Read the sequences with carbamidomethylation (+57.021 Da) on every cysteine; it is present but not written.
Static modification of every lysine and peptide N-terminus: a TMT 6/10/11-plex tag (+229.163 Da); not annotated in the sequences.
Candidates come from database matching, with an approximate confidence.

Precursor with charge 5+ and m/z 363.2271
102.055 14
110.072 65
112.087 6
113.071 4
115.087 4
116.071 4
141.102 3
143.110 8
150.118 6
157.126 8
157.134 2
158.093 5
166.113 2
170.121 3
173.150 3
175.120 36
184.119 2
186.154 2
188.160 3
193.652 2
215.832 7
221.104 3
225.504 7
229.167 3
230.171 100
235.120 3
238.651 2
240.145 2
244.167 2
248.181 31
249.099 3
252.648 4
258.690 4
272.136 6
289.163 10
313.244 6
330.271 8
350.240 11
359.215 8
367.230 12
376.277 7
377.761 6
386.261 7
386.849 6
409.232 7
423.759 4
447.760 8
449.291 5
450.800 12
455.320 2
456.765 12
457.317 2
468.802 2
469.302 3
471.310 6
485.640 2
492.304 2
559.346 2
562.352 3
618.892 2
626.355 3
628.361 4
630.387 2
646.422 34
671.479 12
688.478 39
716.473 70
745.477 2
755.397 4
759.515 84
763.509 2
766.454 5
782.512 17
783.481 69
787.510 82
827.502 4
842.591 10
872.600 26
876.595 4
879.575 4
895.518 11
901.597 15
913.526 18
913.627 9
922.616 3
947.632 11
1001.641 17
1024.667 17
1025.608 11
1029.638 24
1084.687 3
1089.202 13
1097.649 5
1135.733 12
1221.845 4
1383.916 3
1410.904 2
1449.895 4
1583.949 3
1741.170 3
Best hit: EKALEHKNR - confident
Monoisotopic mass: 1811.0986 Da
Matched intensity: 61%
Measured neutral mass: 1811.099 Da
Identified fragments: 230.17 tag ion, 759.52 a3, 787.51 b3, 716.47 b2, 783.48 y4, 110.07 immonium H, 688.48 a2, 175.12 y1, 646.42 y3, 1029.64 b5, 1001.64 a5, 102.06 immonium E, 450.80 b4^2, 456.77 y5^2, 1025.61 y6, 289.16 y2, 359.22 b1, 447.76 y5-18^2, 112.09 immonium R-17, 272.14 y2-17, 158.09 y1-17, 766.45 y4-17

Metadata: Organism(s): Homo sapiens. The proteins underwent trypsin digestion. Instrument = Q Exactive HF-X. Processing: isotope clusters collapsed and converted to charge 1; other peaks left as measured.